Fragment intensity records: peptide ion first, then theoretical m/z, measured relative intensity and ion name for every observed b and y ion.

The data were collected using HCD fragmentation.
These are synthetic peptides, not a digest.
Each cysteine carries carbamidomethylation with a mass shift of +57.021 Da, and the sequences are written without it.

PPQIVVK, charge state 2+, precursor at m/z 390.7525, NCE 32
<pre>
147.113   735 "y1"
195.113   54 "b2"
246.181   295 "y2"
323.171   380 "b3"
342.226   634 "y6++"
345.250   212 "y3"
436.255   1000 "b4"
458.334   275 "y4"
535.324   912 "b5"
586.392   168 "y5"
634.392   136 "b6"
683.445   977 "y6"
</pre>

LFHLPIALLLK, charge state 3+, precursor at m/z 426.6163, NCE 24
<pre>
147.113   145 "y1"
187.144   12 "y3++"
243.686   175 "y4++"
256.155   52 "b4++"
260.197   249 "y2"
261.160   31 "b2"
279.205   153 "y5++"
304.681   493 "b5++"
361.223   216 "b6++"
373.281   484 "y3"
384.273   395 "y7++"
396.742   128 "b7++"
398.219   359 "b3"
440.815   24 "y8++"
453.284   62 "b8++"
486.365   548 "y4"
509.345   91 "y9++"
511.303   280 "b4"
557.402   1000 "y5"
582.879   291 "y10++"
608.355   231 "b5"
670.486   62 "y6"
721.440   116 "b6"
792.477   163 "b7"
905.561   49 "b8"
</pre>

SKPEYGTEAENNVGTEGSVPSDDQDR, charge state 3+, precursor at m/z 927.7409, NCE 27
<pre>
175.119   39 "y1"
216.134   79 "b2"
416.675   196 "y7++"
418.204   66 "y3"
533.231   64 "y4"
603.767   26 "b11++"
605.293   28 "b5"
660.789   44 "b12++"
710.323   25 "b13++"
735.290   54 "y6"
832.343   1000 "y7"
892.405   32 "b8"
931.412   77 "y8"
963.442   25 "b9"
1018.444   72 "y9"
1075.465   210 "y10"
1092.484   41 "b10"
1204.508   99 "y11"
1206.527   34 "b11"
1305.555   34 "y12"
1320.570   55 "b12"
1362.577   169 "y13"
1419.639   66 "b13"
</pre>

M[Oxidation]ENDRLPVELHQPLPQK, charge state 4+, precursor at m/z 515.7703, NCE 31
<pre>
147.113   260 "y1"
275.171   56 "y2"
277.085   29 "b2"
291.684   92 "y5++"
331.632   76 "b5++"
355.713   21 "y6++"
372.224   1000 "y3"
388.174   58 "b6++"
424.243   105 "y7++"
429.247   81 "y11+++"
436.700   13 "b7++"
450.887   45 "b11+++"
480.785   100 "y8++"
485.308   64 "y4"
486.234   38 "b8++"
493.573   103 "b12+++"
518.975   28 "y13+++"
525.924   18 "b13+++"
545.306   125 "y9++"
550.756   93 "b9++"
557.318   62 "y14+++"
563.619   22 "b14+++"
582.361   729 "y5"
594.840   107 "y10++"
595.332   268 "y15+++"
607.298   77 "b10++"
638.346   150 "y16+++"
643.367   252 "y11++"
675.827   60 "b11++"
710.420   41 "y6"
739.856   92 "b12++"
775.340   60 "b6"
788.383   18 "b13++"
844.925   45 "b14++"
847.478   63 "y7"
971.461   14 "b8"
1089.605   14 "y9"
1100.504   49 "b9"
1213.588   86 "b10"
</pre>

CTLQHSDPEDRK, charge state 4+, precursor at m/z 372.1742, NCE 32
<pre>
147.113   154 "y1"
152.111   180 "y2++"
209.624   88 "y3++"
262.086   130 "b2"
303.214   248 "y2"
322.672   1000 "y5++"
418.241   529 "y3"
421.677   65 "b7++"
492.231   222 "y8++"
547.283   556 "y4"
644.336   536 "y5"
846.395   137 "y7"
</pre>

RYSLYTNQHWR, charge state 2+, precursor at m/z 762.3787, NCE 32
<pre>
175.119   1000 "y1"
361.198   246 "y2"
407.204   74 "b3"
498.257   109 "y3"
520.288   81 "b4"
582.283   262 "b9++"
626.316   110 "y4"
675.323   147 "b10++"
683.351   88 "b5"
684.328   198 "y10++"
740.359   330 "y5"
784.399   98 "b6"
841.406   126 "y6"
898.442   193 "b7"
1004.470   228 "y7"
1026.500   470 "b8"
1117.554   107 "y8"
1163.559   310 "b9"
1204.586   287 "y9"
1349.639   203 "b10"
1367.649   471 "y10"
</pre>

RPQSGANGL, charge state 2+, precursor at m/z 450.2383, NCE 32
<pre>
132.102   515 "y1"
189.123   481 "y2"
254.161   503 "b2"
263.640   59 "b5++"
299.159   35 "b6++"
356.180   66 "b7++"
382.220   353 "b3"
384.691   211 "b8++"
469.252   206 "b4"
526.273   597 "b5"
597.310   1000 "b6"
711.353   731 "b7"
768.375   708 "b8"
</pre>

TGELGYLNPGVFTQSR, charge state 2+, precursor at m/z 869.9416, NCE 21
<pre>
159.076   19 "b2"
175.119   16 "y1"
262.151   36 "y2"
288.119   112 "b3"
390.210   37 "y3"
401.203   95 "b4"
446.238   7 "y8++"
458.225   67 "b5"
491.257   81 "y4"
503.259   4 "y9++"
621.288   193 "b6"
638.326   255 "y5"
641.333   7 "y11++"
669.844   20 "y12++"
726.386   140 "y13++"
734.372   217 "b7"
737.394   25 "y6"
790.907   26 "y14++"
794.416   41 "y7"
819.418   11 "y15++"
848.415   288 "b8"
891.468   1000 "y8"
945.468   22 "b9"
1002.489   15 "b10"
1005.511   474 "y9"
1101.557   97 "b11"
1118.595   264 "y10"
1248.626   22 "b12"
1281.659   101 "y11"
1338.680   159 "y12"
1349.674   11 "b13"
1451.764   13 "y13"
1477.732   7 "b14"
1564.764   4 "b15"
</pre>

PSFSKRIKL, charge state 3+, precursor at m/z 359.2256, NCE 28
<pre>
132.102   126 "y1"
185.092   109 "b2"
260.197   93 "y2"
372.758   164 "y6++"
446.292   267 "y7++"
472.787   90 "b8++"
489.808   1000 "y8++"
529.382   85 "y4"
657.477   109 "y5"
703.389   33 "b6"
744.509   557 "y6"
</pre>

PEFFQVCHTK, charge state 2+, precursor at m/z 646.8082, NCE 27
<pre>
147.113   116 "y1"
227.103   979 "b2"
248.160   177 "y2"
374.171   424 "b3"
385.219   128 "y3"
460.226   55 "y7++"
521.239   111 "b4"
523.232   57 "b8++"
533.761   324 "y8++"
545.250   365 "y4"
573.755   147 "b9++"
598.282   209 "y9++"
644.318   326 "y5"
649.298   159 "b5"
748.366   112 "b6"
772.377   369 "y6"
908.397   58 "b7"
919.445   594 "y7"
1045.456   91 "b8"
1066.514   1000 "y8"
1146.504   64 "b9"
1195.556   208 "y9"
</pre>

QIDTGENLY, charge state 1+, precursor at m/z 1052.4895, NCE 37
<pre>
182.081   294 "y1"
242.150   963 "b2"
295.165   296 "y2"
357.177   1000 "b3"
458.225   133 "b4"
515.246   868 "b5"
644.289   387 "b6"
758.332   137 "b7"
</pre>

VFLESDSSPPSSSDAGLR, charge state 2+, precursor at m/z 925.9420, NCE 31
<pre>
175.119   39 "y1"
247.144   306 "b2"
345.224   23 "y3"
360.228   101 "b3"
416.262   130 "y4"
489.271   63 "b4"
493.749   161 "y10++"
531.289   32 "y5"
576.303   15 "b5"
618.321   34 "y6"
691.330   22 "b6"
705.353   42 "y7"
778.362   19 "b7"
792.385   45 "y8"
889.437   159 "y9"
986.490   1000 "y10"
1073.522   190 "y11"
1160.554   192 "y12"
1275.581   89 "y13"
1362.613   244 "y14"
1491.656   109 "y15"
1604.740   38 "y16"
</pre>

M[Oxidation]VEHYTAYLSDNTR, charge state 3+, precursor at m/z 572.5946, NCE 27
<pre>
175.119   15 "y1"
247.111   9 "b2"
276.167   14 "y2"
296.638   45 "y5++"
338.642   11 "b5++"
353.180   64 "y6++"
389.165   50 "b6++"
390.210   111 "y3"
424.684   46 "b7++"
434.712   20 "y7++"
505.237   175 "y4"
506.216   44 "b8++"
513.213   34 "b4"
562.758   7 "b9++"
592.269   1000 "y5"
606.274   15 "b10++"
670.815   7 "y11++"
676.276   39 "b5"
705.353   381 "y6"
735.336   9 "y12++"
777.324   58 "b6"
784.871   7 "y13++"
848.361   437 "b7"
868.416   118 "y7"
939.453   40 "y8"
1011.424   358 "b8"
1040.501   11 "y9"
1124.508   19 "b9"
</pre>